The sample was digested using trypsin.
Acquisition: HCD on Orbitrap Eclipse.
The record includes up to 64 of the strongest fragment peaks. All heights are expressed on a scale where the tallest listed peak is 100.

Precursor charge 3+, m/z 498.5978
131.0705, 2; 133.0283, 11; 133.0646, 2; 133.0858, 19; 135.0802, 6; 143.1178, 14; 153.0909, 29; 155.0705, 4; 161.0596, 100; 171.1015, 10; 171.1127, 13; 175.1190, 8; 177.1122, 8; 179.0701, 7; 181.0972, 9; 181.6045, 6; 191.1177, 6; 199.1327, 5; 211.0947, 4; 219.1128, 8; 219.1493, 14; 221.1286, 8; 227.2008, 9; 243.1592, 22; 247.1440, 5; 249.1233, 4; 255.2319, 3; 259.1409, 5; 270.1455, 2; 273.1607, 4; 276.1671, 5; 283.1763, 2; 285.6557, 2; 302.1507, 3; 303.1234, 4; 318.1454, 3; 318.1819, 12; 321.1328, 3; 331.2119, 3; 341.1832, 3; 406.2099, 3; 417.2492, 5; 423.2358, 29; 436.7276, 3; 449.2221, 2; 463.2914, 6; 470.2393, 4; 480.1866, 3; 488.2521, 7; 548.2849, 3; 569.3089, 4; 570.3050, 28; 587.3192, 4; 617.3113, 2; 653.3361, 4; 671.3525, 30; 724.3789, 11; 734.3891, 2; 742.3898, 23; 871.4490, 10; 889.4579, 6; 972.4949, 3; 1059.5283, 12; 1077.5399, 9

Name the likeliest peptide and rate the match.
VAFVSTFATFFTR (secure, 99%)

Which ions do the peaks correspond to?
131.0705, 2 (none); 133.0283, 11 (none); 133.0646, 2 (none); 133.0858, 19 (none); 135.0802, 6 (none); 143.1178, 14 (a2); 153.0909, 29 (none); 155.0705, 4 (none); 161.0596, 100 (none); 171.1015, 10 (none); 171.1127, 13 (b2); 175.1190, 8 (y1); 177.1122, 8 (none); 179.0701, 7 (none); 181.0972, 9 (none); 181.6045, 6 (none); 191.1177, 6 (none); 199.1327, 5 (none); 211.0947, 4 (none); 219.1128, 8 (none); 219.1493, 14 (none); 221.1286, 8 (none); 227.2008, 9 (none); 243.1592, 22 (none); 247.1440, 5 (none); 249.1233, 4 (none); 255.2319, 3 (none); 259.1409, 5 (y2-NH3); 270.1455, 2 (none); 273.1607, 4 (none); 276.1671, 5 (y2); 283.1763, 2 (none); 285.6557, 2 (y4^2+); 302.1507, 3 (none); 303.1234, 4 (none); 318.1454, 3 (none); 318.1819, 12 (b3); 321.1328, 3 (none); 331.2119, 3 (none); 341.1832, 3 (none); 406.2099, 3 (y3-NH3); 417.2492, 5 (b4); 423.2358, 29 (y3); 436.7276, 3 (none); 449.2221, 2 (none); 463.2914, 6 (none); 470.2393, 4 (none); 480.1866, 3 (none); 488.2521, 7 (none); 548.2849, 3 (none); 569.3089, 4 (none); 570.3050, 28 (y4); 587.3192, 4 (b6-H2O); 617.3113, 2 (none); 653.3361, 4 (y5-H2O); 671.3525, 30 (y5); 724.3789, 11 (y6-H2O); 734.3891, 2 (b7-H2O); 742.3898, 23 (y6); 871.4490, 10 (y7-H2O); 889.4579, 6 (y7); 972.4949, 3 (y8-H2O); 1059.5283, 12 (y9-H2O); 1077.5399, 9 (y9)